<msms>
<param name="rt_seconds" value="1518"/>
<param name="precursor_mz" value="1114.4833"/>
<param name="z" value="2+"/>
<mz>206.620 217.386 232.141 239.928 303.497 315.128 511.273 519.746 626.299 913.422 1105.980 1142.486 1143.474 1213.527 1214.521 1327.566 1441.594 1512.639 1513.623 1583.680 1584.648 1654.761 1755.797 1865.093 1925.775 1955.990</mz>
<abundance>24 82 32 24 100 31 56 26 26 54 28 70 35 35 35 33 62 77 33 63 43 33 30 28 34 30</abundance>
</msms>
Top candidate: AENASTAAANNAGGDSAEDHAAGR
Estimated confidence: secure
Modified residues: none
Calculated mass: 2226.9486 Da
Precursor error: +1.5 ppm
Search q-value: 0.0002
Protein match: Aspartate--tRNA ligase, cytoplasmic (AspRS, Q7K0E6)
Protein's organism: Drosophila melanogaster
Stretches of unproven order: A1-N3, A4-S5, T6-A7, G13-D15, S16-E18, H20-A21, G23-R24
Peak identities: 1512.639 y16+, 1142.486 y12+, 1583.680 y17+, 1441.594 y15+, 511.273 y5+, 913.422 y9+, 1584.648 b18-H2O+, 1214.521 y13+ M+1, 1213.527 y13+, 1925.775 b21+, 1327.566 y14+, 232.141 y2+, 315.128 b3+, 1755.797 y19+, 1105.980 prec-NH3++, 626.299 y6+

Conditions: Taxonomy: Drosophila melanogaster. Experimental condition: material: cultured cells; medium: Schneider's Drosophila medium; time: 48 h. The proteins were cleaved with trypsin. MS/MS on Q Exactive HF, fragmentation by HCD.